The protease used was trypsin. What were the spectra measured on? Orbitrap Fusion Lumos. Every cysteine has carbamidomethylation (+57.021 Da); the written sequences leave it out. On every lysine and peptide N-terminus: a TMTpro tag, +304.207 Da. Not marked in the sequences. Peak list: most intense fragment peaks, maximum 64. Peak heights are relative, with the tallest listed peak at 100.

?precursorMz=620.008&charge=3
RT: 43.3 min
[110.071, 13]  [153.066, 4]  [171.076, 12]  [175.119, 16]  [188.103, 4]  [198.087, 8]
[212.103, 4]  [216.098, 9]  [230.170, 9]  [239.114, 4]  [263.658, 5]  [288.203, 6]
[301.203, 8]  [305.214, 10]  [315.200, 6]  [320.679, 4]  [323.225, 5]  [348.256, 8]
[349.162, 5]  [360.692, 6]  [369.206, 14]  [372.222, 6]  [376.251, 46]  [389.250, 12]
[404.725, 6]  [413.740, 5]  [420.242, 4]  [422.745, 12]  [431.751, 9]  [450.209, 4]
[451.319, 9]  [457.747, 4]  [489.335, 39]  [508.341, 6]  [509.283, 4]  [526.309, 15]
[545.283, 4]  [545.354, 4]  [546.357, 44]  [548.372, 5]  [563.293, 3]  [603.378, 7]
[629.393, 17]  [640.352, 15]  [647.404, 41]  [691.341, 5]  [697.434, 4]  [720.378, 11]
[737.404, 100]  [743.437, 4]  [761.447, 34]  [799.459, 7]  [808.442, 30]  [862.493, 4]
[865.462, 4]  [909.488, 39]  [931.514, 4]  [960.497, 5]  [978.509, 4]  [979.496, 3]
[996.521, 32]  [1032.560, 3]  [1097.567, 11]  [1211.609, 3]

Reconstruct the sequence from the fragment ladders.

The precursor's neutral mass is 1857.002 Da, given m/z 620.008 and charge 3+.

The y series is read from the C-terminus and starts from water plus a proton (19.018):
y1 175.119: +156.101 = R
y2 288.203: +113.084 = L/I
y3 389.250: +101.047 = T
y4 526.309: +137.059 = H
y5 640.352: +114.043 = N
y6 737.404: +97.052 = P
y7 808.442: +71.038 = A
y8 909.488: +101.046 = T
y9 996.521: +87.033 = S
y10 1097.567: +101.046 = T
y11 1211.609: +114.042 = N
Subtracting the last y ion from MH+: 646.40 = a gap, perhaps R + W, after taking off the terminal +304.21

b series, N-terminal end first, starting from the mass of a proton (1.007):
b1 376.251: +375.244 = A with the terminal +304.21
b2 489.335: +113.084 = L/I
b3 546.357: +57.022 = G
b4 647.404: +101.047 = T
b5 761.447: +114.043 = N
b6 862.493: +101.046 = T

ALGTNTSTAPNHTLR, calculated mass 1857.003 Da, is the peptide that was matched. The steps do not tell L from I, so the letters chosen there are not shown by the ladders.

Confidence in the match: near certain
Matched peaks: 110.071 H immonium; 175.119 y1; 188.103 int TN-CO; 198.087 int TN-H2O; 212.103 int PN; 216.098 int TN; 239.114 int HT; 263.658 y4²⁺; 288.203 y2; 305.214 whole tag; 320.679 y5²⁺; 348.256 a1; 349.162 int PNH; 360.692 y6-NH3²⁺; 369.206 y6²⁺; 372.222 y3-NH3; 376.251 b1; 389.250 y3; 404.725 y7²⁺; 450.209 int PNHT; 489.335 b2; 509.283 y4-NH3; 526.309 y4; 546.357 b3; 563.293 int PNHTL; 629.393 b4-H2O; 640.352 y5; 647.404 b4; 720.378 y6-NH3; 737.404 y6; 743.437 b5-H2O; 761.447 b5; 808.442 y7; 862.493 b6; 909.488 y8; 931.514 b7-H2O; 978.509 y9-H2O; 979.496 y9-NH3; 996.521 y9; 1032.560 b8-H2O; 1097.567 y10; 1211.609 y11